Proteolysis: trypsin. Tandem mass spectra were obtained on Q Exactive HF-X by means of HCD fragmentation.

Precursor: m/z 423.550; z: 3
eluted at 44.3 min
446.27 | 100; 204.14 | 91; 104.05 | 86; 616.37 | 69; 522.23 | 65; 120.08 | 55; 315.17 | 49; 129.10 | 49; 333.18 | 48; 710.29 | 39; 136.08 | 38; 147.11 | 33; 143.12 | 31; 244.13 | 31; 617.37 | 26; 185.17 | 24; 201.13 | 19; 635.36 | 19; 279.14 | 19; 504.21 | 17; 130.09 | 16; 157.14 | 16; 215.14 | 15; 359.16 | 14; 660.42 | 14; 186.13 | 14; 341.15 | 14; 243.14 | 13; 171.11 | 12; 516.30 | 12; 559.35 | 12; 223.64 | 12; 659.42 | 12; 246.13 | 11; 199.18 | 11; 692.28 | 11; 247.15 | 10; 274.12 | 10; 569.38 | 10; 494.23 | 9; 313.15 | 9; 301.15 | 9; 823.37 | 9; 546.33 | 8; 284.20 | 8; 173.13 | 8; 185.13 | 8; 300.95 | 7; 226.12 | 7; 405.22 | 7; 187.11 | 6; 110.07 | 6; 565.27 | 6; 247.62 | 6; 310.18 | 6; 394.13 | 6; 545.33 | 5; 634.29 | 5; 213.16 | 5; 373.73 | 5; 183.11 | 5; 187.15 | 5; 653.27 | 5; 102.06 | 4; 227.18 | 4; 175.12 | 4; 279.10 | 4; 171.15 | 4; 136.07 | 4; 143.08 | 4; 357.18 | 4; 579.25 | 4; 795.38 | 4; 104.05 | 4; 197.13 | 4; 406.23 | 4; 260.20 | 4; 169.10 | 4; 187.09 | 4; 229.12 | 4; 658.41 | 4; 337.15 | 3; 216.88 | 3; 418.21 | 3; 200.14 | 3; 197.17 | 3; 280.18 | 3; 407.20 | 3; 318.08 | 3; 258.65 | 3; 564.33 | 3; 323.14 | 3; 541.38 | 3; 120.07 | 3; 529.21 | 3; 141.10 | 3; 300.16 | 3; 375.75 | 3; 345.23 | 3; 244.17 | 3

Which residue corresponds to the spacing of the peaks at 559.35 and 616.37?
The step is 57.02; glycine (G) has residue mass 57.02 and matches it.

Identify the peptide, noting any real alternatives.
1. KDDYMGIIEGK, 0.99

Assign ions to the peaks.
102.06: immonium E
104.05: immonium M
129.10: y1-H2O+
130.09: y1-NH3+
136.08: immonium Y
143.12: int(GI-CO)
147.11: y1+
171.11: int(GI)
186.13: y2-H2O+
187.11: y2-NH3+
199.18: int(II-CO)
204.14: y2+
215.14: int(IE-CO)
223.64: y4++
226.12: b2-H2O+
227.18: int(II)
243.14: int(IE)
244.13: b2+
280.18: y5++
284.20: int(GII)
300.16: int(IEG)
315.17: y3-H2O+
333.18: y3+
341.15: b3-H2O+
359.16: b3+
394.13: int(DDY)
446.27: y4+
494.23: a4+
504.21: b4-H2O+
522.23: b4+
559.35: y5+
616.37: y6+
653.27: b5+
692.28: b6-H2O+
710.29: b6+
795.38: a7+
823.37: b7+

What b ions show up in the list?
b2, b3, b4, b5, b6 and b7.

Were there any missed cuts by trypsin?
1 missed, following K1.

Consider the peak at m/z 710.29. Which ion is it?
m/z 710.29 is assigned as b6+, that is, the first 6 residues (KDDYMG), charge 1+.

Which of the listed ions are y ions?
y1, y2, y3, y4, y5 and y6.